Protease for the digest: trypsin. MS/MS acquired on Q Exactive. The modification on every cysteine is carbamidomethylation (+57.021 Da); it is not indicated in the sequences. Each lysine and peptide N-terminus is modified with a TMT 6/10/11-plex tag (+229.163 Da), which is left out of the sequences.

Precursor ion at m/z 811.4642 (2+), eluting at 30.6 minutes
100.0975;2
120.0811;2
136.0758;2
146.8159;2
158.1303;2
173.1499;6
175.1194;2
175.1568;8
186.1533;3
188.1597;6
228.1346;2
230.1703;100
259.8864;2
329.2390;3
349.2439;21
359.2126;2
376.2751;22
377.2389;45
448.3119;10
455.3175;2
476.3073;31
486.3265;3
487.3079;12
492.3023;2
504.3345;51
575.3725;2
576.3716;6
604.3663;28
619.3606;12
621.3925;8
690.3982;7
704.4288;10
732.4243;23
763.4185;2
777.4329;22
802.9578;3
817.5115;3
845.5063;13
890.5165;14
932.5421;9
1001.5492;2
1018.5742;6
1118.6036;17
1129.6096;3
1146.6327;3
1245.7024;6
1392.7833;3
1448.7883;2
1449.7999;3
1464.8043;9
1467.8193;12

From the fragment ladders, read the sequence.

For precursor m/z 811.4642 and charge 2+: neutral mass 1620.914 Da.

In the y series, reading runs from the C-terminus and begins at water plus a proton (19.018):
y1 376.2751: +357.2573 = K(+229.16)
y2 504.3345: +128.0594 = Q
y3 619.3606: +115.0261 = D
y4 690.3982: +71.0376 = A
y5 777.4329: +87.0347 = S
y6 890.5165: +113.0836 = L/I
y7 1018.5742: +128.0577 = Q
y8 1146.6327: +128.0585 = Q
y9 1245.7024: +99.0697 = V
Spacing between the final y ion and MH+: 376.22 = F with the terminal +229.16

We read the b series from the N-terminus, starting from a proton (1.007):
b1 377.2389: +376.2316 = F with the terminal +229.16
b2 476.3073: +99.0684 = V
b3 604.3663: +128.0590 = Q
b4 732.4243: +128.0580 = Q
b5 845.5063: +113.0820 = L/I
b6 932.5421: +87.0358 = S
b 1118.6036: +186.0615 = a gap, perhaps W, or A + D, or E + G
Step from the final b ion to the whole peptide (MH+ - H2O): 485.31 = a gap, perhaps K(+229.16) + Q

Matched to FVQQLSADQK, 1620.924 Da calc. The mass differences alone cannot distinguish L from I.

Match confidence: near certain, 99%
Fragment ions: 376.28 (y(1)); 504.33 (y(2)); 619.36 (y(3)); 690.40 (y(4)); 777.43 (y(5)); 890.52 (y(6)); 1018.57 (y(7)); 1146.63 (y(8)); 1245.70 (y(9)); 377.24 (b(1)); 476.31 (b(2)); 604.37 (b(3)); 732.42 (b(4)); 845.51 (b(5)); 932.54 (b(6)); 1118.60 (b(8)); 486.33 (y(2)-H2O); 487.31 (y(2)-NH3); 1001.55 (y(7)-NH3); 1129.61 (y(8)-NH3); 349.24 (a(1)); 448.31 (a(2)); 576.37 (a(3)); 704.43 (a(4)); 817.51 (a(5)); 802.96 (parent-NH3++); 228.13 (internal VQ); 120.08 (immonium F); 230.17 (whole tag)